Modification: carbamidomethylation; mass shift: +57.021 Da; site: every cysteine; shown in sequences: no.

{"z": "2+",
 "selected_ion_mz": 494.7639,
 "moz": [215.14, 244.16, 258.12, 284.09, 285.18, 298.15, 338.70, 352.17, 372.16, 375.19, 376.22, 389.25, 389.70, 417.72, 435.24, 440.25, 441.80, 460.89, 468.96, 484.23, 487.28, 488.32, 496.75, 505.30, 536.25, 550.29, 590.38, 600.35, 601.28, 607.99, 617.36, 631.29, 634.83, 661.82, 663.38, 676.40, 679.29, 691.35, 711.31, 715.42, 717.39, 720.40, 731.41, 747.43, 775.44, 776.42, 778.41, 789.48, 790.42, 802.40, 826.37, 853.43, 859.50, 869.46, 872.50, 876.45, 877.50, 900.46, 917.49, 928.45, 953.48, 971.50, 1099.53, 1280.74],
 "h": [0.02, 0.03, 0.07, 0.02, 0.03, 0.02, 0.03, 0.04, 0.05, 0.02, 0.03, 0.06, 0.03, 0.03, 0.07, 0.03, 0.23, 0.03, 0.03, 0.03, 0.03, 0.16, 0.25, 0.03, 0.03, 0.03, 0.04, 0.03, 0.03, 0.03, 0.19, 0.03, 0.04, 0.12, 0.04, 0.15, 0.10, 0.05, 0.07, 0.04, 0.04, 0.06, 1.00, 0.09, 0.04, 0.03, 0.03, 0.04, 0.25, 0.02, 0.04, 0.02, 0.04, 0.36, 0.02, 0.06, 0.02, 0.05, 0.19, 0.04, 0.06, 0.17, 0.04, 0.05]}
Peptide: AWNEVK[+86.0368]R
Confidence: 90%
Modifications: hydroxyisobutyrylation on K6
Precursor error: -0.5 ppm
Share of listed intensity explained: 34%
Bonds covered: 5 of 6
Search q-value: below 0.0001
From protein: Glutamate carboxypeptidase 2 (Folh1, O35409)
Order not shown by the fragments: K6-R7
Fragment ions:
mz,ion
258.12,b_2
372.16,b_3
389.25,y_2
488.32,y_3
617.36,y_4
731.41,y_5
900.46,y_6-NH3
917.49,y_6

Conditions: The sample was sourced from Mus musculus. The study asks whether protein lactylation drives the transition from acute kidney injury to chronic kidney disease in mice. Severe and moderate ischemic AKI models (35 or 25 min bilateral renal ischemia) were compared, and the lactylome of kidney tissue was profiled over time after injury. Conditions of this sample: material: kidney. The protease here was trypsin. The instrument was timsTOF Pro. The software merged each recognised isotope cluster into one peak at charge 1.